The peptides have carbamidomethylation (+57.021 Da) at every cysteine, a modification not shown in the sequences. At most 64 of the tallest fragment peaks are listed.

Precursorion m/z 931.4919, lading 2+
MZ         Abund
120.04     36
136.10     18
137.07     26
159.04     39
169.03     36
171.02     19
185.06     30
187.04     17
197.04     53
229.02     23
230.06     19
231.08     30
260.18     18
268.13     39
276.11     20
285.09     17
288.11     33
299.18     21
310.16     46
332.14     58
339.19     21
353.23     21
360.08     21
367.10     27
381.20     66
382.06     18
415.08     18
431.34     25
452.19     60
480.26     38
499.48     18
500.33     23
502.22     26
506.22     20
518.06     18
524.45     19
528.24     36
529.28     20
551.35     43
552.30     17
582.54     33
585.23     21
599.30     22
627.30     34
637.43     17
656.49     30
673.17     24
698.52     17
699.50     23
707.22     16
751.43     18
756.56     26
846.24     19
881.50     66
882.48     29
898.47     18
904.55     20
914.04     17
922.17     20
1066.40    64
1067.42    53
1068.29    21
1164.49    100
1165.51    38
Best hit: VAPVLAFPADGPNNTVGGR[Label:13C(6)15N(4)], confident
Mods: a heavy SILAC label on R19
Chemical formula: C76[13C]6H130N20[15N]4O25
Monoisotopic mass: 1860.9722 Da
Precursor mass error: -1.6 ppm
Share of listed intensity explained: 38%
Backbone bonds with an ion: 10 of 18
Protein: Uncharacterized protein YHR097C (YHR097C, P38809)
Protein positions: 165-183
Observed mass: 1860.969 Da
Order not shown by the fragments: V1-A2, A9-D10, G11-V16
Fragment matches: y12 (1164.49) | y4-NH3 (381.20) | y9 (881.50) | y11 (1067.42) | b6 (551.35) | b3 (268.13) | b5 (480.26) | y12 13C (1165.51) | immonium F (120.04) | y13++ (656.49) | y1 (185.06) | y9 13C (882.48) | b4 (367.10) | y11 13C (1068.29) | y3 (299.18) | a4 (339.19) | b2 (171.02) | y4-NH3 13C (382.06) | b6 13C (552.30)

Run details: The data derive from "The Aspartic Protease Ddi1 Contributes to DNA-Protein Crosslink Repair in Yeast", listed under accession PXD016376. Source organism: Saccharomyces cerevisiae. Sample details: material: chromatin fraction. Protease used: trypsin. Run on Orbitrap Fusion, fragmented with HCD. Fragment tolerance: 0.5 m/z.